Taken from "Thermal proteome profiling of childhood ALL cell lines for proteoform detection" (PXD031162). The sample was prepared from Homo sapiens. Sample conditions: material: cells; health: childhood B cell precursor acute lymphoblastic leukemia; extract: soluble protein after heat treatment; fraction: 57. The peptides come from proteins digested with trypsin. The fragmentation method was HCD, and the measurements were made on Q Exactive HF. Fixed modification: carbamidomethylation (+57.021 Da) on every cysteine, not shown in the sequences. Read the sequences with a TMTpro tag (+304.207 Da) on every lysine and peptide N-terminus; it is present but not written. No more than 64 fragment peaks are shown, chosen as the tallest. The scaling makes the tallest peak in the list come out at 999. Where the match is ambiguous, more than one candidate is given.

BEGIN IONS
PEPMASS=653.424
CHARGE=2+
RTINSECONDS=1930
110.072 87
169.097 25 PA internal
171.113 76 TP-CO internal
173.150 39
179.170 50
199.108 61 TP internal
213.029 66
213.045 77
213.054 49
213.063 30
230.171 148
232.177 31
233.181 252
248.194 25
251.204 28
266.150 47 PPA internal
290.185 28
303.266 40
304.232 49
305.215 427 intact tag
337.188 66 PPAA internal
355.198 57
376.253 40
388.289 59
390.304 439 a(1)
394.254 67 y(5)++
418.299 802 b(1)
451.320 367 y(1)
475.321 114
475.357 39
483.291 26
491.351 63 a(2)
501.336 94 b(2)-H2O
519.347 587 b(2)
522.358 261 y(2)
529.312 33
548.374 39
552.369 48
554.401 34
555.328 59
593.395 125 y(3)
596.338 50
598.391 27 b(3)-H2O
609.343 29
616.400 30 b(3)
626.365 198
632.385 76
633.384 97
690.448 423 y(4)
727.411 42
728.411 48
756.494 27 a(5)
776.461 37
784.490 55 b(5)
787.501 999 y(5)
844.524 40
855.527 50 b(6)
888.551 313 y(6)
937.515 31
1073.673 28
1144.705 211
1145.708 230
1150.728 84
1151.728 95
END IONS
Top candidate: ITPPAAK
Estimated probability: 0.99
Modifications: only the fixed ones; Matched intensity: 66%; Protein: Nuclear pore complex protein Nup214 (NUP214, P35658); Residues: 669-675; Precursor neutral mass: 1304.833 Da